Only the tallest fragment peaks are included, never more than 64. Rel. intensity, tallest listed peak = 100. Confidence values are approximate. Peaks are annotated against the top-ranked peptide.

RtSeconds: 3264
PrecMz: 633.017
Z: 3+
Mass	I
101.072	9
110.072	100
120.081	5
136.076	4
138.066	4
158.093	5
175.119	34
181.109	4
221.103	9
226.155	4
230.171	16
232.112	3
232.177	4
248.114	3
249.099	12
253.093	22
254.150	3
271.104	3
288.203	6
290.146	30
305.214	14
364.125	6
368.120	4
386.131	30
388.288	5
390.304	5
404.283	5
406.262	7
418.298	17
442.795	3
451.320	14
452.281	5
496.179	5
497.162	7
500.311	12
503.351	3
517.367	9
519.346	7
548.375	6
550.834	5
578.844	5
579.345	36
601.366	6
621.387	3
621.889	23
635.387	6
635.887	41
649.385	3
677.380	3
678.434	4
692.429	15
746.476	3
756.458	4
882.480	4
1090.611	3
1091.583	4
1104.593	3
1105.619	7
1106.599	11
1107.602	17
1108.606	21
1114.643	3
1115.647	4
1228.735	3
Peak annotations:
101.072,imm. Q
110.072,imm. H
120.081,imm. F
305.214,cleaved tag
368.120,y3-H2O
386.131,y3
442.795,b2 2+
452.281,b1
496.179,y4-H2O
497.162,y4-NH3
500.311,b3 2+
550.834,b4 2+
579.345,b5 2+
635.887,b6 2+
649.385,int K[+304.2071]DT
692.429,b7 2+
756.458,b8 2+
Likeliest peptide: [+304.2071]-FK[+304.2071]DTGLLQHDN[+0.9840]
ID confidence: 98%
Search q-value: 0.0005

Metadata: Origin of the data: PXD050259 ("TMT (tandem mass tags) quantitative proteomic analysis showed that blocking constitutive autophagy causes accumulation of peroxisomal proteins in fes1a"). The sample was prepared from Arabidopsis thaliana. The sample: material: seedlings; medium: MS solid medium. Digestion enzyme: trypsin. Which instrument and fragmentation? Q Exactive HF and HCD.